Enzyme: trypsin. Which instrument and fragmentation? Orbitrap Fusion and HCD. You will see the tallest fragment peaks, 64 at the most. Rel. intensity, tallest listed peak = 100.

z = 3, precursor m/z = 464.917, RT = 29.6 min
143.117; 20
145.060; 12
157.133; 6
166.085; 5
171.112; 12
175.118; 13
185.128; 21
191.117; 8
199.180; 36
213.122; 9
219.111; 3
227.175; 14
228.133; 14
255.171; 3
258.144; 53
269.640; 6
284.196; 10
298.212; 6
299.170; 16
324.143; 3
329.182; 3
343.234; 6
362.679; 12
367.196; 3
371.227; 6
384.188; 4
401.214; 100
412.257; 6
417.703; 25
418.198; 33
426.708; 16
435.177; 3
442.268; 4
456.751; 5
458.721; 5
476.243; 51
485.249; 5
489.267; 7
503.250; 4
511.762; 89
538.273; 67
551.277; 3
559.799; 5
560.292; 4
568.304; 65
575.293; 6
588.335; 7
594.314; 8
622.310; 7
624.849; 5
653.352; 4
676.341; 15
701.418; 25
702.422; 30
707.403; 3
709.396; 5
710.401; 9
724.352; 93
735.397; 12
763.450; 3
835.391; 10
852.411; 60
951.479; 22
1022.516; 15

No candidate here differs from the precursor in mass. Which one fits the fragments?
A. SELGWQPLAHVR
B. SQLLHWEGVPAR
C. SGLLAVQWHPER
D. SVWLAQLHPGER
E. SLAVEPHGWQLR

Candidate C. Number of matched b and y ions: 3 for A, 6 for B, 19 for C, 2 for D and 5 for E.

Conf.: confident
Ions assigned: int GL-CO at 143.117 | b2 at 145.060 | int LA-CO at 157.133 | int GL at 171.112 | y1 at 175.118 | int LA at 185.128 | int LL-CO at 199.180 | int LL at 227.175 | int VQ at 228.133 | b3 at 258.144 | y4 2+ at 269.640 | int GLL at 284.196 | int LLA at 298.212 | int AVQ at 299.170 | int WH at 324.143 | a4 at 343.234 | y5 2+ at 362.679 | b4 at 371.227 | y3-NH3 at 384.188 | y3 at 401.214 | int LAVQ at 412.257 | y6-H2O 2+ at 417.703 | y6-NH3 2+ at 418.198 | y6 2+ at 426.708 | b5 at 442.268 | y7 2+ at 476.243 | int AVQW at 485.249 | y8-NH3 2+ at 503.250 | y8 2+ at 511.762 | y4 at 538.273 | y9 2+ at 568.304 | y10 2+ at 624.849 | y11 2+ at 653.352 | y5 at 724.352 | y6-NH3 at 835.391 | y6 at 852.411 | y7 at 951.479 | y8 at 1022.516